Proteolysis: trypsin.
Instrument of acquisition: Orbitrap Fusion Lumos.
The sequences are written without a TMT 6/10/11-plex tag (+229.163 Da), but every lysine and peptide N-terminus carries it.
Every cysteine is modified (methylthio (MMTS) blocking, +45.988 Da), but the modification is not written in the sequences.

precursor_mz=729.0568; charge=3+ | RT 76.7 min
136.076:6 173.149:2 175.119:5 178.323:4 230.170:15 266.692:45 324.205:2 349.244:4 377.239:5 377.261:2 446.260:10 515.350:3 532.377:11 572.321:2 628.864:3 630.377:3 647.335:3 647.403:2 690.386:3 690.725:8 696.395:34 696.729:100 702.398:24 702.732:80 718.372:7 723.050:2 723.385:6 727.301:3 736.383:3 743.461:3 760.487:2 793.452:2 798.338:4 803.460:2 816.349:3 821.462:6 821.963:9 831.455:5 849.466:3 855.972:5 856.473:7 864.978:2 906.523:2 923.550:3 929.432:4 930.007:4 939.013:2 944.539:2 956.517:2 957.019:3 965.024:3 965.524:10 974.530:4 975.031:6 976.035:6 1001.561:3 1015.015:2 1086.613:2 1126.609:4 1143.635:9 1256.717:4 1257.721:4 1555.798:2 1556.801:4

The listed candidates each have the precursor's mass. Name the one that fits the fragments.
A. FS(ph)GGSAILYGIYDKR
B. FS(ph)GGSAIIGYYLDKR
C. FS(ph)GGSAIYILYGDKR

B; FS(ph)GGSAIIGYYLDKR. b and y ions with a match: 14 for A, 16 for B and 11 for C.

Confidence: 98%
Assigned peaks:
175.12,y(1)
532.38,y(2)
266.69,y(2)++
647.40,y(3)
324.21,y(3)++
760.49,y(4)
923.55,y(5)
1086.61,y(6)
1143.64,y(7)
572.32,y(7)++
1256.72,y(8)
628.86,y(8)++
821.46,y(13)++
377.24,b(1)
816.35,b(6)
929.43,b(7)
515.35,y(2)-NH3
630.38,y(3)-NH3
743.46,y(4)-NH3
906.52,y(5)-NH3
1126.61,y(7)-NH3
855.97,y(14)-H3PO4++
446.26,b(2)-H3PO4
647.34,b(5)-H3PO4
727.30,b(5)-H2O
718.37,b(6)-H3PO4
798.34,b(6)-H2O
831.46,b(7)-H3PO4
944.54,b(8)-H3PO4
1001.56,b(9)-H3PO4
1555.80,b(13)-H3PO4
349.24,a(1)
696.40,parent-H3PO4+++
723.05,parent-H2O+++
723.39,parent-NH3+++
136.08,imm(Y)
230.17,tag ion
821.96,y(13)++ isotope
856.47,y(14)-H3PO4++ isotope
1257.72,y(8) isotope
1556.80,b(13)-H3PO4 isotope